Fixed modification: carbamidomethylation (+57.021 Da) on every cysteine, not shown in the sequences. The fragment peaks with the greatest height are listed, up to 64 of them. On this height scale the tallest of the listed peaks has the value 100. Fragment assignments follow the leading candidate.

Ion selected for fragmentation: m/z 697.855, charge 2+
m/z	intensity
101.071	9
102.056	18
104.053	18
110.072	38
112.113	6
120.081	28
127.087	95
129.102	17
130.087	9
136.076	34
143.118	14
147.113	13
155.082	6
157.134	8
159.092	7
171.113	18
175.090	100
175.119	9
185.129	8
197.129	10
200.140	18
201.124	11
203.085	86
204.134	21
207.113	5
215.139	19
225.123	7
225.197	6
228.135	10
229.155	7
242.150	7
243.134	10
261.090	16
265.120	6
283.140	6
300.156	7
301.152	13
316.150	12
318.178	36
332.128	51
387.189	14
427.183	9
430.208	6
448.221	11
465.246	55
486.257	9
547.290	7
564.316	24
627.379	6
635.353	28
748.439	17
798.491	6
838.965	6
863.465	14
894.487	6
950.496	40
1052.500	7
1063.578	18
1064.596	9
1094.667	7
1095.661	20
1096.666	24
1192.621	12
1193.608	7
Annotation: 147.113 (y1), 204.134 (y2), 318.178 (y3), 465.246 (y4), 564.316 (y5), 635.353 (y6), 748.439 (y7), 863.465 (y8), 950.496 (y9), 1063.578 (y10), 1192.621 (y11), 203.085 (b2), 332.128 (b3), 129.102 (y1-H2O), 130.087 (y1-NH3), 301.152 (y3-NH3), 448.221 (y4-NH3), 547.290 (y5-NH3), 175.090 (a2), 143.118 (AV-CO internal), 157.134 (LA-CO internal), 171.113 (AV internal), 185.129 (LA internal), 201.124 (LS internal), 215.139 (EL-CO internal), 225.123 (EL-H2O internal), 243.134 (EL internal), 261.090 (ME internal), 300.156 (DLA internal), 316.150 (LSD internal), 387.189 (SDLA internal), 102.056 (immonium E), 104.053 (immonium M), 120.081 (immonium F)
Best hit: AMELSDLAVFNGK
Confidence: 0.99
Modified residues: none | Matched intensity: 66% | Bonds covered: 11 of 12 | Neutral mass: 1393.695 Da | Order not shown by the fragments: A1-M2

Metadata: Proteolytic enzyme: trypsin. Precursor fragmentation: HCD.